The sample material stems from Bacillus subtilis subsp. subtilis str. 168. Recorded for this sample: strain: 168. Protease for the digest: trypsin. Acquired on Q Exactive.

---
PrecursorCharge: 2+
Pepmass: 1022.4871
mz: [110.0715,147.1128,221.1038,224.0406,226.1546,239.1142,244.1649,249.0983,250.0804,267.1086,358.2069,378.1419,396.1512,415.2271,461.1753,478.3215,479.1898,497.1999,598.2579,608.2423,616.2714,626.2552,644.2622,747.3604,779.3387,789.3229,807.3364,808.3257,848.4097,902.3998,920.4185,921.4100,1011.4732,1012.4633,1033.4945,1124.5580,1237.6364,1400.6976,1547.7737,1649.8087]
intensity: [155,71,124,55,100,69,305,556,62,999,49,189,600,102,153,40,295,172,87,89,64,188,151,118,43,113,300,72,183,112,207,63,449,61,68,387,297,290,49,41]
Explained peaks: 147.1128 is y(1), 244.1649 is y(2), 358.2069 is y(3), 415.2271 is y(4), 747.3604 is y(8), 848.4097 is y(9), 1011.4732 is y(10), 1124.5580 is y(11), 1237.6364 is y(12), 1400.6976 is y(13), 1547.7737 is y(14), 267.1086 is b(2), 396.1512 is b(3), 497.1999 is b(4), 644.2622 is b(5), 807.3364 is b(6), 920.4185 is b(7), 1033.4945 is b(8), 226.1546 is y(2)-H2O, 249.0983 is b(2)-H2O, 378.1419 is b(3)-H2O, 479.1898 is b(4)-H2O, 626.2552 is b(5)-H2O, 789.3229 is b(6)-H2O, 902.3998 is b(7)-H2O, 239.1142 is a(2), 616.2714 is a(5), 779.3387 is a(6), 110.0715 is imm H
Candidates, best first:
1) EHETFYIIYTSGSTGNPK, probability 0.99
Mods: none; Calculated mass: 2042.9585 Da; Bond coverage: 13 of 17; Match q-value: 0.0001; From protein: D-alanine--D-alanyl carrier protein ligase (dltA, P39581); Protein positions: 142-159; Protein's organism: Bacillus subtilis; Residues whose order the peaks leave open: E1-H2, S11-T14